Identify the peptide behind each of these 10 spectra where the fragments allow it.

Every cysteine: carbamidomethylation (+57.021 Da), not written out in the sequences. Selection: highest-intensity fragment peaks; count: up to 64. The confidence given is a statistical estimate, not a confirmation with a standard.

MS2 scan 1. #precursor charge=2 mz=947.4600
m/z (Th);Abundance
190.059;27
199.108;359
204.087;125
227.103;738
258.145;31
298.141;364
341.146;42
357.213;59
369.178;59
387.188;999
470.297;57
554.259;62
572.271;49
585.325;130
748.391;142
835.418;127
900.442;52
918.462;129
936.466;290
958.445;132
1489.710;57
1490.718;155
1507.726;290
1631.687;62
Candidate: KEVLDYSTPTTNGTPEAA 90%
Fragment matches:
* 199.108 = internal TP
* 227.103 = internal PE
* 258.145 = b2
* 298.141 = internal PEA
* 357.213 = b3
* 369.178 = y4-H2O
* 387.188 = y4
* 470.297 = b4
* 572.271 = internal PTTNGT
* 585.325 = b5
* 748.391 = b6
* 835.418 = b7
* 918.462 = b8-H2O
* 936.466 = b8
* 958.445 = y10
* 1489.710 = b14-H2O
* 1507.726 = b14

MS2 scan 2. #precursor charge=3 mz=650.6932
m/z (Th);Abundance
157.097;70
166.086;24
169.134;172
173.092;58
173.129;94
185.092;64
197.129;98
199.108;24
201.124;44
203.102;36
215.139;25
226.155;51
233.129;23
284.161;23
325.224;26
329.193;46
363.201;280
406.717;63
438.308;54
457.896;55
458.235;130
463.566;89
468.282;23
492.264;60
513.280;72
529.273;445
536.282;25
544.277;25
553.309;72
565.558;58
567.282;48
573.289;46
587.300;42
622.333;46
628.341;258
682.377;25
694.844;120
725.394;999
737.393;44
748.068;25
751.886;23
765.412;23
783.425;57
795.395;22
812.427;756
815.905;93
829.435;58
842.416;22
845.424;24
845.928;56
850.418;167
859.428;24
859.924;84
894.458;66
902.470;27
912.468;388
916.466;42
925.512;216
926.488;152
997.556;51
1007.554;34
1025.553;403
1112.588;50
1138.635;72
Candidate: VPKIEDTEIISPVAERPG 99%
Fragment matches:
* 157.097 = internal SP-CO
* 169.134 = a2
* 173.092 = y2
* 173.129 = internal IS-CO
* 185.092 = internal SP
* 197.129 = b2
* 201.124 = internal IS
* 226.155 = internal PK
* 284.161 = internal SPV
* 325.224 = b3
* 329.193 = y3
* 363.201 = y7++
* 406.717 = y8++
* 438.308 = b4
* 458.235 = y4
* 468.282 = internal PKIE
* 513.280 = b9++
* 529.273 = y5
* 553.309 = internal PVAER
* 628.341 = y6
* 682.377 = b6
* 725.394 = y7
* 765.412 = b7-H2O
* 783.425 = b7
* 795.395 = y8-NH3
* 812.427 = y8
* 894.458 = b8-H2O
* 912.468 = b8
* 925.512 = y9
* 997.556 = a9
* 1025.553 = b9
* 1138.635 = b10

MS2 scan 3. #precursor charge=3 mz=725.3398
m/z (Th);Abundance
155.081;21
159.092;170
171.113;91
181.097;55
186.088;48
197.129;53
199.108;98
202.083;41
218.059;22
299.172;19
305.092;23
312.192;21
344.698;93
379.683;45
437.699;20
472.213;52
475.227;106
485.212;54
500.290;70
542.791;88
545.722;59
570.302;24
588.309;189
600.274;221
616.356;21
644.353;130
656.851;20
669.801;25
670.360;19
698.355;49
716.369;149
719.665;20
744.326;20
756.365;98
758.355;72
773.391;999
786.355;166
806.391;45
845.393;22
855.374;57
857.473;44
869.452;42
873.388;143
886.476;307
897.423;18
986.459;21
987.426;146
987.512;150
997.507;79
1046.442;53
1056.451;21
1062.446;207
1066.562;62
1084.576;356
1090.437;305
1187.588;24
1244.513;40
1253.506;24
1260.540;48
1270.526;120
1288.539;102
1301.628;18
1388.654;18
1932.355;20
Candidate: DAREQWSNCPTIGQIRDQ 85%
Fragment matches:
* 159.092 = Imm-W
* 299.172 = internal IGQ
* 312.192 = internal PTI
* 472.213 = b4
* 485.212 = b8-H2O++
* 600.274 = b5
* 698.355 = y6-H2O
* 716.369 = y6
* 719.665 = precursor-NH3+++
* 758.355 = a6
* 786.355 = b6
* 845.393 = a7
* 855.374 = b7-H2O
* 873.388 = b7
* 987.426 = b8
* 1187.588 = y10
* 1244.513 = b10
* 1301.628 = y11
* 1388.654 = y12

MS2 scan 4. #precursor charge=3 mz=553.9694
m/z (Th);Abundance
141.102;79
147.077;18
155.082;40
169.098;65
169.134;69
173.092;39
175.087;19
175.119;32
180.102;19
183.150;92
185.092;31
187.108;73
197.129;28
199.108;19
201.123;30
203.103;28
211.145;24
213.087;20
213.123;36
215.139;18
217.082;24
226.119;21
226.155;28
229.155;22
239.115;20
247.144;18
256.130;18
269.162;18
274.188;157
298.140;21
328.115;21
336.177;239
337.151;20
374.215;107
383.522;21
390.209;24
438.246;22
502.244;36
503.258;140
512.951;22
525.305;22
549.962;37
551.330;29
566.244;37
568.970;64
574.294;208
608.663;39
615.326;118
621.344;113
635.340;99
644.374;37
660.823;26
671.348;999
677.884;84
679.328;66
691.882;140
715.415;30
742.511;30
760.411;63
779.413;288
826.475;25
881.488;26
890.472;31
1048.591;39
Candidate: M[Oxidation]KVFVTGPLPAEGRAA 90%
Fragment matches:
* 141.102 = internal PA-CO
* 155.082 = internal GP
* 169.098 = internal PA
* 183.150 = internal PL-CO
* 201.123 = internal VT
* 211.145 = internal PL
* 247.144 = internal VF
* 256.130 = internal TGP
* 298.140 = internal PAE
* 336.177 = y7++
* 374.215 = y4
* 390.209 = b7++
* 503.258 = y5
* 574.294 = y6
* 621.344 = b5
* 671.348 = y7
* 715.415 = b7-CH4SO
* 779.413 = b7
* 881.488 = y9

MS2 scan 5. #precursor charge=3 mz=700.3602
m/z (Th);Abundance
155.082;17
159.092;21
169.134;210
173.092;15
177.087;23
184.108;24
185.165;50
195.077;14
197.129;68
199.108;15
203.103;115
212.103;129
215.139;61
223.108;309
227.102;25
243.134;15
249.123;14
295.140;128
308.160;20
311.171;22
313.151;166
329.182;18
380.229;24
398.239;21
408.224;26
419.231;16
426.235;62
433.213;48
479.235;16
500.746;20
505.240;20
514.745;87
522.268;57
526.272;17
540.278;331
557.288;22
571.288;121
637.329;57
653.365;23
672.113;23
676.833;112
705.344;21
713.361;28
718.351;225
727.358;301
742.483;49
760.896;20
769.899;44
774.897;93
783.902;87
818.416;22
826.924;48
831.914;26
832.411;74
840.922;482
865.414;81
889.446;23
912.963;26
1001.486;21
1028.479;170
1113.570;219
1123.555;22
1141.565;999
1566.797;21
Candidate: VIEDRDHYIPNTLNPVFG 99%
Fragment matches:
* 169.134 = internal PV-CO
* 184.108 = internal PN-CO
* 185.165 = a2
* 197.129 = internal PV
* 212.103 = internal PN
* 215.139 = internal TL
* 223.108 = y2
* 243.134 = internal IE
* 295.140 = internal PNT-H2O
* 311.171 = internal NPV
* 313.151 = internal PNT
* 329.182 = internal NTL
* 419.231 = y4
* 426.235 = internal IPNT
* 433.213 = b7++
* 514.745 = b8++
* 540.278 = internal PNTLN
* 571.288 = b9++
* 637.329 = internal PNTLNP
* 676.833 = b11++
* 718.351 = b12-H2O++
* 727.358 = b12++
* 774.897 = b13-H2O++
* 783.902 = b13++
* 831.914 = b14-H2O++
* 832.411 = b14-NH3++
* 840.922 = b14++
* 865.414 = b7
* 889.446 = b15++
* 1028.479 = b8
* 1113.570 = a9
* 1123.555 = b9-H2O
* 1141.565 = b9
* 1566.797 = b13

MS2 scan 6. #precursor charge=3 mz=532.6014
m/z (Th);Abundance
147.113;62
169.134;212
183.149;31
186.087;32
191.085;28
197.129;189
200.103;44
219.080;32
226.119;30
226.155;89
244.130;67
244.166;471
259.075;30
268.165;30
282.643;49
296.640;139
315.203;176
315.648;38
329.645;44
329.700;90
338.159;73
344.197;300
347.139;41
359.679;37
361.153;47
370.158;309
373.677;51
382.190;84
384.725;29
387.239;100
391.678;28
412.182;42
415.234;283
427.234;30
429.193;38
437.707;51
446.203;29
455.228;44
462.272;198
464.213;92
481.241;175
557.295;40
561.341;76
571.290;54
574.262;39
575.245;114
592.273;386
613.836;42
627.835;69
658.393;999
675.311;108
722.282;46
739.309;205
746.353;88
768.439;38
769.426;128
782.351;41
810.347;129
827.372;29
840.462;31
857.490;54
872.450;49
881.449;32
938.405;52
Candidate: KDGYQM[Oxidation]AQPVFAPK 99%
Fragment matches:
* 147.113 = y1
* 169.134 = internal PV-CO
* 191.085 = internal M[Oxidation]A-CO
* 197.129 = internal PV
* 200.103 = internal AQ
* 219.080 = internal M[Oxidation]A
* 226.119 = b2-H2O
* 226.155 = y2-H2O
* 244.130 = b2
* 244.166 = y2
* 296.640 = b5++
* 315.203 = y3
* 329.700 = y6++
* 344.197 = internal PVF
* 347.139 = internal QM[Oxidation]A
* 361.153 = b6-H2O++
* 370.158 = b6++
* 415.234 = internal PVFA
* 446.203 = b4-H2O
* 462.272 = y4
* 464.213 = b4
* 561.341 = y5
* 574.262 = b5-H2O
* 575.245 = b5-NH3
* 592.273 = b5
* 658.393 = y6
* 675.311 = b6-CH4SO
* 722.282 = b6-NH3
* 739.309 = b6
* 746.353 = b7-CH4SO
* 769.426 = y7-NH3
* 782.351 = a7
* 810.347 = b7
* 840.462 = y8-NH3
* 857.490 = y8
* 938.405 = b8

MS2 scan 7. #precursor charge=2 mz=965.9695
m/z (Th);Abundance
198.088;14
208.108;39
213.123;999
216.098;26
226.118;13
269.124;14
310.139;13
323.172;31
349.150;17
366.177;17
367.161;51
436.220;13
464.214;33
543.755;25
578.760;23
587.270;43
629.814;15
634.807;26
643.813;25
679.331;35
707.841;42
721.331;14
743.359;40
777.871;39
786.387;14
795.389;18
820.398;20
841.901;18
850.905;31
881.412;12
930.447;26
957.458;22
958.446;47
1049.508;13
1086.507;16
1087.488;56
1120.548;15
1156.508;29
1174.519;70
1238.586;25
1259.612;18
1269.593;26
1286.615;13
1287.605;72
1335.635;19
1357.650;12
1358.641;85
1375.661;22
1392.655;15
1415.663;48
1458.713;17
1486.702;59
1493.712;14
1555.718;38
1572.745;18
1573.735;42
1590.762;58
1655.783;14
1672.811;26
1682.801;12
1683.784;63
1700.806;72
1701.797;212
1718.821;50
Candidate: QPTGPPPYHESLAGASQPP 60%
Fragment matches:
* 198.088 = internal SQ-H2O
* 208.108 = b2-H2O
* 213.123 = y2
* 216.098 = internal SQ
* 226.118 = b2
* 310.139 = b3-NH3
* 323.172 = y3-H2O
* 366.177 = b4-H2O
* 367.161 = b4-NH3
* 464.214 = b5-NH3
* 543.755 = b10-H2O++
* 587.270 = b11-H2O++
* 643.813 = b12-H2O++
* 679.331 = b13-H2O++
* 707.841 = b14-H2O++
* 721.331 = internal PPPYHE
* 743.359 = b15-H2O++
* 820.398 = b8-H2O
* 850.905 = b17-H2O++
* 957.458 = precursor-NH3++
* 958.446 = b9-NH3
* 1086.507 = b10-H2O
* 1087.488 = b10-NH3
* 1174.519 = b11-NH3
* 1238.586 = y12-H2O
* 1286.615 = b12-H2O
* 1287.605 = b12-NH3
* 1335.635 = y13-H2O
* 1357.650 = b13-H2O
* 1358.641 = b13-NH3
* 1375.661 = b13
* 1415.663 = b14-NH3
* 1486.702 = b15-NH3
* 1572.745 = b16-H2O
* 1573.735 = b16-NH3
* 1590.762 = b16
* 1700.806 = b17-H2O
* 1701.797 = b17-NH3
* 1718.821 = b17

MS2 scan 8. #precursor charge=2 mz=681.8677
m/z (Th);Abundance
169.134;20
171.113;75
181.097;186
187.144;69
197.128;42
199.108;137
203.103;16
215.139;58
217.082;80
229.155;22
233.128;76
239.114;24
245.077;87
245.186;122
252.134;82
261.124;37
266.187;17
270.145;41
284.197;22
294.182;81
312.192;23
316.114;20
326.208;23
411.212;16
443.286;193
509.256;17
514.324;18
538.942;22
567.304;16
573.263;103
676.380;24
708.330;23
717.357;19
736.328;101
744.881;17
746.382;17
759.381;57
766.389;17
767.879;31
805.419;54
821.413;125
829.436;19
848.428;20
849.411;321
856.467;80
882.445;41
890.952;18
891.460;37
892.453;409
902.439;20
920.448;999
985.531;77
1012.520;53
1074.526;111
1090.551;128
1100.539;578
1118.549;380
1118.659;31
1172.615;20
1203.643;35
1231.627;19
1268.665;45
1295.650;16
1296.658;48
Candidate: DEATRYLAPTIL 99%
Fragment matches:
* 171.113 = internal PT-CO
* 181.097 = internal PT-H2O
* 187.144 = internal TI-CO
* 197.128 = internal TI-H2O
* 199.108 = internal PT
* 215.139 = internal TI
* 217.082 = a2
* 245.077 = b2
* 245.186 = y2
* 252.134 = internal APT-H2O
* 270.145 = internal APT
* 294.182 = internal PTI-H2O
* 312.192 = internal PTI
* 316.114 = b3
* 443.286 = y4
* 509.256 = b9++
* 514.324 = y5
* 573.263 = b5
* 708.330 = a6
* 736.328 = b6
* 821.413 = a7
* 849.411 = b7
* 892.453 = a8
* 902.439 = b8-H2O
* 920.448 = b8
* 1090.551 = a10
* 1100.539 = b10-H2O
* 1118.549 = b10
* 1118.659 = y10
* 1203.643 = a11
* 1231.627 = b11

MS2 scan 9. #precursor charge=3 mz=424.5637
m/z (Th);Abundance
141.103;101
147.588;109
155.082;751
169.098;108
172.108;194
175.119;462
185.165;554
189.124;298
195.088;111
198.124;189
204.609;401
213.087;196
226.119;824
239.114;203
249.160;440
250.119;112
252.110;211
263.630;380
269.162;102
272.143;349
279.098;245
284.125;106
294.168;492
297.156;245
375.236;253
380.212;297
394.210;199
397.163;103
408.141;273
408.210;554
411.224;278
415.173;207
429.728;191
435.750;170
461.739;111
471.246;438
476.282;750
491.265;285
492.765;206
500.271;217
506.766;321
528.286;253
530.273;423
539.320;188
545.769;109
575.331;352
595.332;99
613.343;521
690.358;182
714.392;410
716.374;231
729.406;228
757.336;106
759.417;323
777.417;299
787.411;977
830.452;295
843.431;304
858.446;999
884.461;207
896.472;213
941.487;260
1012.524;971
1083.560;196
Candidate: APDTRFVAPGALG 99%
Fragment matches:
* 141.103 = a2
* 169.098 = b2
* 189.124 = y2
* 226.119 = internal APG
* 284.125 = b3
* 297.156 = internal APGA
* 394.210 = b7++
* 429.728 = b8++
* 435.750 = y9-NH3++
* 506.766 = b10++
* 716.374 = internal PDTRFV
* 759.417 = a7
* 787.411 = b7
* 830.452 = a8
* 858.446 = b8
* 1012.524 = b10
* 1083.560 = b11

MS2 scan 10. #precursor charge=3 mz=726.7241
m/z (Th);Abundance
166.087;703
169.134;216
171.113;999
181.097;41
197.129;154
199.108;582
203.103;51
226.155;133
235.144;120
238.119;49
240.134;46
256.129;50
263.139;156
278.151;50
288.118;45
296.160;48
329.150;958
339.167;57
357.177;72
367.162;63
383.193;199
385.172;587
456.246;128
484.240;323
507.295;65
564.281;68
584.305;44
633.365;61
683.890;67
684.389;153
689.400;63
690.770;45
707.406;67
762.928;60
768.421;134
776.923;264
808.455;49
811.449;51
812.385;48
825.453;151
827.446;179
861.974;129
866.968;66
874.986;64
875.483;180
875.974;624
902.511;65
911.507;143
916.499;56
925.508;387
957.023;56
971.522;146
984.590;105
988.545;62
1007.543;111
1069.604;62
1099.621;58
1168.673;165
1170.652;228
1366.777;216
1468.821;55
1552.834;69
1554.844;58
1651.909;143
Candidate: TPPSPKVTYKAPVPTGEVYF 99%
Fragment matches:
* 166.087 = y1
* 169.134 = internal PV-CO
* 171.113 = a2
* 181.097 = b2-H2O
* 197.129 = internal PV
* 199.108 = b2
* 226.155 = internal PK
* 235.144 = internal VY-CO
* 238.119 = internal PTG-H2O
* 256.129 = internal PTG
* 263.139 = internal VY
* 278.151 = b3-H2O
* 288.118 = internal TGE
* 296.160 = b3
* 329.150 = y2
* 383.193 = b4
* 385.172 = internal PTGE
* 484.240 = internal PTGEV
* 507.295 = internal PPSPK
* 683.890 = b13++
* 689.400 = b7-H2O
* 707.406 = b7
* 808.455 = b8
* 811.449 = b16++
* 812.385 = y7
* 866.968 = b17-H2O++
* 875.974 = b17++
* 916.499 = b18-H2O++
* 925.508 = b18++
* 971.522 = b9
* 1099.621 = b10
* 1170.652 = b11
* 1366.777 = b13

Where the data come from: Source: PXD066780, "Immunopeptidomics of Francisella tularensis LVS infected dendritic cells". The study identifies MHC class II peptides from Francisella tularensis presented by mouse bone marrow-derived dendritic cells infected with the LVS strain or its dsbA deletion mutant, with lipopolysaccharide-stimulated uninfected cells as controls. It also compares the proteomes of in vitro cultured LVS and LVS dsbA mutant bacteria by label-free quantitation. Undigested sample; no protease applied. Acquired on Q Exactive.